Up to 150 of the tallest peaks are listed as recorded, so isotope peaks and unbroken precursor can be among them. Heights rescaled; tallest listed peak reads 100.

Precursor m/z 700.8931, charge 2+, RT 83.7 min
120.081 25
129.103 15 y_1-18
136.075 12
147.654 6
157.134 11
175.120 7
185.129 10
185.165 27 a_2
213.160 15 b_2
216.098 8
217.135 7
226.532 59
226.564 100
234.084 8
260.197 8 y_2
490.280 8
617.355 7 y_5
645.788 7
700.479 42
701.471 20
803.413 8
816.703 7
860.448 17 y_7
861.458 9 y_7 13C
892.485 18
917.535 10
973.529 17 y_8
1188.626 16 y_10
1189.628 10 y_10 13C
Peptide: LVSQIGWDELLK - probable
Modified residues: none; Theoretical neutral mass: 1399.7711 Da; Mass error: +0.4 ppm; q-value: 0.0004; Neutral mass: 1399.772 Da; Stretches of unproven order: L1-V2, S3-Q4, G6-W7, D8-L10, L11-K12

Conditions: The sample comes from Fomitopsis pinicola. The proteins underwent trypsin digestion. Analysis was carried out on Orbitrap Exploris 480.